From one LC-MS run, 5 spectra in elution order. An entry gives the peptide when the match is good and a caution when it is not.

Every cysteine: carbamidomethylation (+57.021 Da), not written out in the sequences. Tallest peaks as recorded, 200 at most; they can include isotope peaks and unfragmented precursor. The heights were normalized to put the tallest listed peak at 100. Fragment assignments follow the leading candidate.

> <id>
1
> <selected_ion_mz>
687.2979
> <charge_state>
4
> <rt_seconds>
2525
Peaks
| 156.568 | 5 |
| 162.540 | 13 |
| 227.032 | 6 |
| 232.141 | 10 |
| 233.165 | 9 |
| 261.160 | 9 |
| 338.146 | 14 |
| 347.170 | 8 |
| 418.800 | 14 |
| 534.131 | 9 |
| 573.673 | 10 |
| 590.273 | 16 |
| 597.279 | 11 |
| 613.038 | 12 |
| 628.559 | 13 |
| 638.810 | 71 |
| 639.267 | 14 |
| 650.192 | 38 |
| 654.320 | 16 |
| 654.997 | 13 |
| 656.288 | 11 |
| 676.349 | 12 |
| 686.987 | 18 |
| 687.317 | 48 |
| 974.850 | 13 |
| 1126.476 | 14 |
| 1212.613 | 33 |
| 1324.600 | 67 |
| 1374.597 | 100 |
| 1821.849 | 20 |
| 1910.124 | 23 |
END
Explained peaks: none
Rank 1: not identified

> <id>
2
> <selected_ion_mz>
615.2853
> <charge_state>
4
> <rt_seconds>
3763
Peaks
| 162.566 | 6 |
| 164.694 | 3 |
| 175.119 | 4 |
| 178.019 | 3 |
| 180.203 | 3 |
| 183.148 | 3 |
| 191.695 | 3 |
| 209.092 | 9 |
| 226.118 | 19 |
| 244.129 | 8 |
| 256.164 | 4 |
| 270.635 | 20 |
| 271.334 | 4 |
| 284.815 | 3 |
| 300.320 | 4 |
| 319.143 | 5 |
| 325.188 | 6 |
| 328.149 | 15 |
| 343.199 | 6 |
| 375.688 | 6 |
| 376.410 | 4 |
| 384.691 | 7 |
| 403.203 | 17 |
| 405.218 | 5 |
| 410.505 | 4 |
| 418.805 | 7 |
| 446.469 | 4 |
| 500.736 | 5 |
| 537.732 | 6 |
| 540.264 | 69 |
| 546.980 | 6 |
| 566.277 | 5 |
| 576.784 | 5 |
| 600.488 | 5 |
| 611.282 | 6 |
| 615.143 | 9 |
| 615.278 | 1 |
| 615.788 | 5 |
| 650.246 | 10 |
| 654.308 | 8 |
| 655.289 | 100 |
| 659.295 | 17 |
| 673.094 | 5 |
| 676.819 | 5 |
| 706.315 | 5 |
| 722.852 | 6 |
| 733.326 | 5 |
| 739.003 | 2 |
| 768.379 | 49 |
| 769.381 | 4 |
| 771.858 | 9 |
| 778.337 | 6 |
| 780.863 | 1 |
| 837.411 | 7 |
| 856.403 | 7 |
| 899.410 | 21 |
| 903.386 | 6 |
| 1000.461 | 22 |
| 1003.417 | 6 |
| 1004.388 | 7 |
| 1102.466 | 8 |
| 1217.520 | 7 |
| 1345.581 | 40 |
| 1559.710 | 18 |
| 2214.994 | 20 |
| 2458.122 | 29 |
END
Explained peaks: 175.119: y1; 226.118: b2-H2O; 244.129: b2; 270.635: y4^2; 319.143: y5-NH3^2; 325.188: b3-H2O; 343.199: b3; 375.688: y6-NH3^2; 403.203: y3; 540.264: y4; 654.308: y5; 771.858: b13-NH3^2; 837.411: b7; 1000.461: y16^2; 1345.581: b11; 1559.710: b13
Rank 1: DKVDLEHQCGYITMLNHNNR at M+1, probability 0.90
Residues the ladder does not order: D1-K2, L5-H7, Q8-Y11, I12-T13, M14-L15

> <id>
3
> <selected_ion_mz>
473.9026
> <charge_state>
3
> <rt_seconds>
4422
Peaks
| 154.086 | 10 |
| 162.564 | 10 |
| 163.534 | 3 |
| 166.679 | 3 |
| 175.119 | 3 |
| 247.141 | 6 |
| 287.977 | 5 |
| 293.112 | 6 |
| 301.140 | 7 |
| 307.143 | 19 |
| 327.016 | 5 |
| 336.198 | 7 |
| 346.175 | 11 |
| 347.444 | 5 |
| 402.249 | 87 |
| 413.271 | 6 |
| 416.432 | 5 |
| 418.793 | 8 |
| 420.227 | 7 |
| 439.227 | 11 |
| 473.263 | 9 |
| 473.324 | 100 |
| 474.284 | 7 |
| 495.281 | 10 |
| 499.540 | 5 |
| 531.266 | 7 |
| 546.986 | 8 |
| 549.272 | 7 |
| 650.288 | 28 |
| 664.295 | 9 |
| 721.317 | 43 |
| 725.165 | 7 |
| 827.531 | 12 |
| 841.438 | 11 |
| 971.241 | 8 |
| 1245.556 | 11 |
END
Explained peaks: 307.143: y2; 420.227: y3; 439.227: b4; 549.272: y4; 664.295: y5; 721.317: y6
Rank 1: SLHTLFGDELCK, probability 0.99
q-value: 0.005
Residues the ladder does not order: S1-T4, L5-F6, C11-K12

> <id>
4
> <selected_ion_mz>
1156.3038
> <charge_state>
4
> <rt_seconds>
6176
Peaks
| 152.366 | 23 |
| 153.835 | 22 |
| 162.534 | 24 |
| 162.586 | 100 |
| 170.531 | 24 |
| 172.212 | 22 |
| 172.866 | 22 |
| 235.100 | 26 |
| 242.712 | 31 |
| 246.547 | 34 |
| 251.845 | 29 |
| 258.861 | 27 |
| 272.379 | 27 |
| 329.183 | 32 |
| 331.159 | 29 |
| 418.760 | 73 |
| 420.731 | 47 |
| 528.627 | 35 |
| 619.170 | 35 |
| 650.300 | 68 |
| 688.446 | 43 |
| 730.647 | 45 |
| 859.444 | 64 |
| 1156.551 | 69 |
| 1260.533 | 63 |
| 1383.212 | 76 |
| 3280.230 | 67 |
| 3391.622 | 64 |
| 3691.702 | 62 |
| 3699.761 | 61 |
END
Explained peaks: none
Rank 1: unassigned

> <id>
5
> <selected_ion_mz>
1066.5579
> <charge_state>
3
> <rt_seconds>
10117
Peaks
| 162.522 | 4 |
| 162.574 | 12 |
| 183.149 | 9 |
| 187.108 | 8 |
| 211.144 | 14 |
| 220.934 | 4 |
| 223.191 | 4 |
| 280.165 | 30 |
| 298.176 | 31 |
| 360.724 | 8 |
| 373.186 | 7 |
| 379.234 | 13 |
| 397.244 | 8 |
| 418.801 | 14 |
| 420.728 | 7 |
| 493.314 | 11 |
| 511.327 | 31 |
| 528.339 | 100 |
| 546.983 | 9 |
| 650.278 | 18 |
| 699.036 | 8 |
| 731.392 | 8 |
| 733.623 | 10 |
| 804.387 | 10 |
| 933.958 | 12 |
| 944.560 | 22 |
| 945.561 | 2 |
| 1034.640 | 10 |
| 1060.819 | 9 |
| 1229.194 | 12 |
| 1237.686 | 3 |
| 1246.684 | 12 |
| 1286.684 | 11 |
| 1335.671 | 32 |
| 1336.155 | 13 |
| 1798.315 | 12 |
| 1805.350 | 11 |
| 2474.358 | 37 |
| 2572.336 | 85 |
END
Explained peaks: none
Rank 1: no reliable match

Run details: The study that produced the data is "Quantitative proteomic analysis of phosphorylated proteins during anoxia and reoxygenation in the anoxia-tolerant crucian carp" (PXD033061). Origin (species): Carassius carassius. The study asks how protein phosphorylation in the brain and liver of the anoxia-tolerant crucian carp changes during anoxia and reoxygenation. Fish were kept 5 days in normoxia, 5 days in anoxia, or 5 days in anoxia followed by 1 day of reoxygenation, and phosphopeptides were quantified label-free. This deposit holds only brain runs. The sample: material: brain; extract: phosphopeptides (TiO2 enrichment). Proteolytic enzyme: trypsin. The mass spectrometer used for acquisition was Q Exactive.